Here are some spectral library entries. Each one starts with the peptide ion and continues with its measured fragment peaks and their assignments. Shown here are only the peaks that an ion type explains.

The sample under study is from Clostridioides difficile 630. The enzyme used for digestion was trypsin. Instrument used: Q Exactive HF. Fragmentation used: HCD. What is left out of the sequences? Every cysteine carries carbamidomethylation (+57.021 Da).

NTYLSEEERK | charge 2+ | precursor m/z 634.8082
129.103 17 y1-H2O
136.076 82 Y immonium
147.113 18 y1
188.103 30 a2
198.087 15 b2-H2O
216.098 39 b2
303.213 11 y2
361.152 16 b3-H2O
379.158 18 b3
445.733 10 y7(2+)
527.262 10 y8(2+)
690.340 14 y5
759.360 36 y6-H2O
777.375 100 y6
890.456 76 y7
1053.522 57 y8
ID confidence: very high, 99%

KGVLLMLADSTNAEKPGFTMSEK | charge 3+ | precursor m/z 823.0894
129.103 67 y1-H2O
130.087 7 y1-NH3
147.113 20 y1
226.158 5 KP internal
258.146 6 y2-H2O
267.183 7 b3-H2O
285.192 8 b3
363.188 10 y3
398.276 17 b4
448.711 7 y8(2+)
511.363 16 b5
642.403 19 b6
755.479 5 b7
799.368 6 y7
826.510 6 b8
856.895 9 y16(2+)
878.414 5 y8-H2O
896.421 100 y8
913.445 6 y17(2+)
941.545 10 b9
978.959 6 y18(2+)
1024.521 8 y9
1035.510 9 y19(2+)
1153.542 7 y10
1224.602 6 y11
1338.652 5 y12
ID confidence: very high, 99%

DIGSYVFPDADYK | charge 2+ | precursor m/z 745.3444
120.081 5 F immonium
129.102 6 y1-H2O
136.076 31 Y immonium
147.113 9 y1
201.124 100 a2
213.087 5 PD internal
223.108 5 SY-CO internal
229.119 29 b2
251.103 5 SY internal
284.124 7 PDA internal
286.139 16 b3
290.114 14 GSY-H2O internal
308.123 6 GSY internal
310.177 19 y2
355.162 13 b4-H2O
373.173 5 b4
399.152 23 PDAD internal
407.192 7 y3-H2O
425.203 6 y3
496.241 18 y4
518.226 6 b5-H2O
562.214 8 PDADY internal
690.311 5 y6-H2O
708.320 66 y6
837.373 6 y7-H2O
855.389 48 y7
954.459 22 y8
1117.526 12 y9
1261.581 11 y11
ID confidence: very high, 99%

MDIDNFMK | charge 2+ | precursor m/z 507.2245
104.053 100 M immonium
120.081 55 F immonium
129.103 49 y1-H2O
130.086 29 y1-NH3
147.113 46 y1
201.124 20 DI-CO internal
219.080 38 a2
229.118 16 DI internal
230.077 26 DN internal
247.075 54 b2
278.154 35 y2
343.160 17 IDN internal
377.144 27 DNF internal
425.222 25 y3
458.188 15 DIDN internal
539.267 28 y4
654.288 41 y5
767.376 60 y6
882.402 77 y7
ID confidence: very high, 99%

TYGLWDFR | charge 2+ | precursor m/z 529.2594
120.081 7 F immonium
136.076 24 Y immonium
143.118 5 GL-CO internal
158.093 5 y1-NH3
159.092 7 W immonium
171.113 4 GL internal
175.119 12 y1
193.097 8 YG-CO internal
221.093 2 YG internal
237.124 100 a2
265.119 14 b2
302.115 2 WD internal
305.160 2 y2-NH3
322.140 12 b3
322.187 64 y2
437.214 6 y3
606.264 2 y4-NH3
623.293 16 y4
736.378 6 y5
793.400 73 y6
956.455 2 y7
ID confidence: very high, 99%